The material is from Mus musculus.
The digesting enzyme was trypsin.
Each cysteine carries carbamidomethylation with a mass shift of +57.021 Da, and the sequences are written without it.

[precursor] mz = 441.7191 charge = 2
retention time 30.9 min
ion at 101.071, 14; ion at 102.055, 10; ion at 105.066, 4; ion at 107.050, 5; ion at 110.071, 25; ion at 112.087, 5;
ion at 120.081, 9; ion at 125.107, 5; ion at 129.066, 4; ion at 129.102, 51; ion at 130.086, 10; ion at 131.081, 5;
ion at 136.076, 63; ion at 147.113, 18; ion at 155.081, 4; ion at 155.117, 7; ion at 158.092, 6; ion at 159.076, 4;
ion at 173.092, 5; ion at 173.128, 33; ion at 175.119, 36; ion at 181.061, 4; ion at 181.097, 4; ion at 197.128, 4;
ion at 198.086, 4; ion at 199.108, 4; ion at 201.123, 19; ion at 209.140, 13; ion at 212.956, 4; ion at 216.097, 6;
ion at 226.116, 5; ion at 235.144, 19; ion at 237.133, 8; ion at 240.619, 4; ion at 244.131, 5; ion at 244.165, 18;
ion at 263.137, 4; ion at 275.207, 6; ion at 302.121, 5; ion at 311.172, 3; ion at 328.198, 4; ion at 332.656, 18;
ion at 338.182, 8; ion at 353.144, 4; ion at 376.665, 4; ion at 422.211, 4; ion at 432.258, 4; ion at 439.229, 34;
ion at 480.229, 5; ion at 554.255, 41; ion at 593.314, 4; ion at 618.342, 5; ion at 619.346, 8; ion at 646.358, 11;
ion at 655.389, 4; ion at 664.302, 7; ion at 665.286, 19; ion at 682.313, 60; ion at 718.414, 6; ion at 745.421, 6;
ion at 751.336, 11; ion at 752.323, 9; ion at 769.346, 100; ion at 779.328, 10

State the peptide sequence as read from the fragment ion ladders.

From precursor m/z 441.7191 and charge 2+, the neutral mass comes to 881.424 Da.

Take water plus a proton (19.018) as the start and read the y series from the C-terminus:
y1 175.119: +156.101 = R
y2 338.182: +163.063 = Y
y3 439.229: +101.047 = T
y4 554.255: +115.026 = D
y5 682.313: +128.058 = Q
y6 769.346: +87.033 = S
From the last y ion to the whole peptide (MH+): 113.08 = L/I

The peptide assignment is LSQDTYR, for which the calculated mass is 881.424 Da. The mass differences alone cannot distinguish L from I.

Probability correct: 99%
Identified fragments:
- 769.346: y6
- 136.076: Y immonium
- 682.313: y5
- 554.255: y4
- 175.119: y1
- 439.229: y3
- 173.128: a2
- 201.123: b2
- 665.286: y5-NH3
- 332.656: y5-H2O++
- 101.071: Q immonium
- 751.336: y6-H2O
- 752.323: y6-NH3
- 338.182: y2
- 664.302: y5-H2O
- 216.097: internal SQ
- 158.092: y1-NH3
- 112.087: R-NH3 immonium
- 376.665: y6-NH3++
- 198.086: internal SQ-H2O
- 311.172: b3-H2O